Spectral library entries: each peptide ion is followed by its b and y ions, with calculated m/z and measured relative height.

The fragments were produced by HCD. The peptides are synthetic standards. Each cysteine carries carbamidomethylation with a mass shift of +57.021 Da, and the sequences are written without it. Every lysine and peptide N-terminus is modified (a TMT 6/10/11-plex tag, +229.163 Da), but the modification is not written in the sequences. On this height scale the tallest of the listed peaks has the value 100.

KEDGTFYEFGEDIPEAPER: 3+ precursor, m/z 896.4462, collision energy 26
175.119 = 10 (y1) | 349.677 = 7 (y6(2+)) | 358.739 = 6 (b2(2+)) | 401.214 = 15 (y3) | 416.252 = 65 (b3(2+)) |
444.763 = 2 (b4(2+)) | 472.251 = 32 (y4) | 495.287 = 10 (b5(2+)) | 568.821 = 23 (b6(2+)) | 630.299 = 2 (y11(2+)) |
650.353 = 34 (b7(2+)) | 698.347 = 84 (y6) | 714.874 = 77 (b8(2+)) | 788.408 = 45 (b9(2+)) | 811.431 = 42 (y7) |
816.919 = 17 (b10(2+)) | 831.498 = 5 (b3) | 881.440 = 30 (b11(2+)) | 926.458 = 15 (y8) | 938.954 = 100 (b12(2+)) |
995.496 = 55 (b13(2+)) | 1055.500 = 5 (y9) | 1108.544 = 10 (b15(2+)) | 1112.522 = 23 (y10) | 1144.062 = 7 (b16(2+)) |
1259.590 = 14 (y11) | 1299.698 = 2 (b7) | 1388.633 = 5 (y12) | 1428.741 = 2 (b8)

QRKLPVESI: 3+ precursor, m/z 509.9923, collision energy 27
132.102 = 50 (y1) | 219.134 = 71 (y2) | 348.177 = 13 (y3) | 436.298 = 13 (b3(2+)) | 492.840 = 53 (b4(2+)) |
544.298 = 32 (y5) | 590.900 = 32 (b6(2+)) | 655.421 = 100 (b7(2+)) | 698.937 = 82 (b8(2+))

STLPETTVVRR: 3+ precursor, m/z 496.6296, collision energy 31
175.119 = 34 (y1) | 265.182 = 3 (y4(2+)) | 315.706 = 8 (y5(2+)) | 317.202 = 3 (b1) | 331.220 = 3 (y2) |
366.230 = 54 (y6(2+)) | 418.250 = 25 (b2) | 430.288 = 12 (y3) | 479.277 = 29 (y8(2+)) | 529.357 = 10 (y4) |
531.334 = 100 (b3) | 535.819 = 5 (y9(2+)) | 586.343 = 8 (y10(2+)) | 630.405 = 10 (y5) | 657.385 = 42 (b10(2+)) |
731.452 = 10 (y6) | 757.429 = 44 (b5) | 858.477 = 5 (b6) | 860.495 = 5 (y7) | 957.548 = 7 (y8) |
959.525 = 5 (b7) | 1058.593 = 2 (b8) | 1157.661 = 2 (b9)